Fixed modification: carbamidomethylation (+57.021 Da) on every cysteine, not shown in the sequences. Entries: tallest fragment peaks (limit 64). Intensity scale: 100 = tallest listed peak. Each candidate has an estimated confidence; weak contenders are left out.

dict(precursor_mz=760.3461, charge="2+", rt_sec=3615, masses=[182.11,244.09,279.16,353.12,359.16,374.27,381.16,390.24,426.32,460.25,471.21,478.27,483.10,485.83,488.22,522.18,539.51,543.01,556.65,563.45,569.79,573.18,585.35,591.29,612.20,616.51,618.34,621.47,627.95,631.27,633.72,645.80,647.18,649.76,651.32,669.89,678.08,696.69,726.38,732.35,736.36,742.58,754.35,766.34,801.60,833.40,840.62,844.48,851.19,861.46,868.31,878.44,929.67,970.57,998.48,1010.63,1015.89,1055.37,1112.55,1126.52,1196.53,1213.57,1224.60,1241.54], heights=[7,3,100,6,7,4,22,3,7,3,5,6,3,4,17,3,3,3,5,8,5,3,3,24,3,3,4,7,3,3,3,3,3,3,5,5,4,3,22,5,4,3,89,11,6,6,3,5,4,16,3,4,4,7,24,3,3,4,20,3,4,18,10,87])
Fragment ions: 182.11: y1 +Y | 279.16: y2 +P | 522.18: y4 +NE | 766.34: y6 +PF | 244.09: b3 +DAG | 381.16: b4 +H | 478.27: b5 +P | 591.29: b6 +L | 754.35: b7 +Y | 998.48: b9 +PF | 1112.55: b10 +N | 1241.54: b11 +E | 390.24: y3-H2O | 651.32: y5-H2O | 460.25: b5-H2O | 736.36: b7-H2O | 833.40: b8-H2O | 1224.60: b11-NH3 | 353.12: a4 | 726.38: a7 | 1213.57: a11
Match: DAGHPLYPFNEPY
P(correct): 0.99
Modifications: none
Formula: C72H94N16O21
Precursor mass error: -0.2 ppm
Cleavages seen: 9 of 12
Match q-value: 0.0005
From protein: alcohol dehydrogenase (NADP(+)) (AKR1A1, A0A6J0SRE6)
Location: 315-327
Organism: Pogona vitticeps

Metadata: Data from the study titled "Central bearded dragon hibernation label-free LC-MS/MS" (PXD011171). Source organism: Pogona vitticeps. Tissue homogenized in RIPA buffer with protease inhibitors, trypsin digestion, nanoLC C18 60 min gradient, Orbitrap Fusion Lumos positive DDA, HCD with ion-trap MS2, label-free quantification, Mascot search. Digestion of the proteins employed trypsin. Data were collected on Orbitrap Fusion Lumos. MS2 resolution: low (0.5 m/z tolerance).